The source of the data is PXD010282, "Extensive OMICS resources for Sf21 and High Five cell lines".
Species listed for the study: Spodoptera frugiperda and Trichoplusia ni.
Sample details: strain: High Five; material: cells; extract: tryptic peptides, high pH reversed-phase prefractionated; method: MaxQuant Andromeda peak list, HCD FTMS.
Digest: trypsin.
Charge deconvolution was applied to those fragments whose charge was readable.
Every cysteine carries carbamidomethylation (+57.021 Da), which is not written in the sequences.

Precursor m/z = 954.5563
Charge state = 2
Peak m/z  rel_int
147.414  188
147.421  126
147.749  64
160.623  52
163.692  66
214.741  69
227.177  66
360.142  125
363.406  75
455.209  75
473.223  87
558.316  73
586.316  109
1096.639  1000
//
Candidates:
* ETEIILLPAVQAGLEALK: about even
Peak labels: 1096.639 y11, 360.142 b3, 473.223 b4, 586.316 b5, 455.209 b4-H2O, 558.316 a5, 227.177 int. II